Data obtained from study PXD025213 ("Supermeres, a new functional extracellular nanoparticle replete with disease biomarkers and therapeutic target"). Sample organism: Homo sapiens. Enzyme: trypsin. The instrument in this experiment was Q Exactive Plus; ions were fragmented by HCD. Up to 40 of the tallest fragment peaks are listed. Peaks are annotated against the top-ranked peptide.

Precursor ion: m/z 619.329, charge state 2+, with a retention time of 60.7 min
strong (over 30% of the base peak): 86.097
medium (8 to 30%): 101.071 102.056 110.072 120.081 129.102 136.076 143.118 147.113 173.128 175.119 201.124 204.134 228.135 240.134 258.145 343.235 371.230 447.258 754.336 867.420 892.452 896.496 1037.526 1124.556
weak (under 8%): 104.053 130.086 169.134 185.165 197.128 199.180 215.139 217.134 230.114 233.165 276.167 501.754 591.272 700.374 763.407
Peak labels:
147.113: y1
201.124: b2
258.145: b3
371.230: b4
129.102: y1-H2O
130.086: y1-NH3
240.134: b3-H2O
173.128: a2
343.235: a4
230.114: internal QT
86.097: imm L/I
101.071: imm Q
136.076: imm Y
Candidate: VTGLRDGQTYK
Assignment confidence: 0.75
Competing matches: EKLYKENEGK 0.05
More than one sequence is compatible with the scan.
Measured neutral mass: 1236.643 Da